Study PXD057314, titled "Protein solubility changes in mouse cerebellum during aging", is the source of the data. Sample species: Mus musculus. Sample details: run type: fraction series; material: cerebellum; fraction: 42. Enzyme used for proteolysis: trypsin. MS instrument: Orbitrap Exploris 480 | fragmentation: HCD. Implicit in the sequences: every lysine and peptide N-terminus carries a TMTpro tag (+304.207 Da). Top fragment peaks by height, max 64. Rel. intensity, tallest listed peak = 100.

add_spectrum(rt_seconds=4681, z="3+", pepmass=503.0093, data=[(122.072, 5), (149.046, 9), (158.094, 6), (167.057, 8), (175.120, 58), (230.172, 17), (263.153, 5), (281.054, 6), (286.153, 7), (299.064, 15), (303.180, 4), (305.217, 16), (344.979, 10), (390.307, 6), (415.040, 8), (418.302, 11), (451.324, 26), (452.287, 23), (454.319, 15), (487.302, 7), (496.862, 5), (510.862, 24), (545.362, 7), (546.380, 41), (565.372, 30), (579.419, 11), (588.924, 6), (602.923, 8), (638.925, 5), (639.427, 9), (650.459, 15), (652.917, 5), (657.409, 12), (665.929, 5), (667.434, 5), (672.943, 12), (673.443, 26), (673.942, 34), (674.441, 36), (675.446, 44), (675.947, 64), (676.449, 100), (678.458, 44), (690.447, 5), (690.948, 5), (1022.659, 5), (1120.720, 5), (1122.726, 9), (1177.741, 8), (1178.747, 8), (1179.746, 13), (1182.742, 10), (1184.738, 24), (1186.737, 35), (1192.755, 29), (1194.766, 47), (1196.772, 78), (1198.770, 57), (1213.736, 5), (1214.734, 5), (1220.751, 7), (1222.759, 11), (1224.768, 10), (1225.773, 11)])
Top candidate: LKGLALQR
Confidence in the match: 99%
Modifications: only the fixed ones
Molecular formula: C56[13C]14H125N15[15N]4O16
Calculated mass: 1505.9903 Da
Precursor error: +10.5 ppm
Explained intensity: 19%
From protein: Spectrin alpha chain, non-erythrocytic 1 (Sptan1, P16546)
Taxon: Mus musculus
Residues whose order the peaks leave open: none
Interpreted peaks: 175.120 is y1, 546.380 is b5 2+, 510.862 is b4 2+, 305.217 is intact tag, 454.319 is b3 2+, 657.409 is y6, 418.302 is b1, 602.923 is b6 2+, 545.362 is y7 2+, 286.153 is y2-NH3, 487.302 is y4, 158.094 is y1-NH3, 390.307 is a1, 303.180 is y2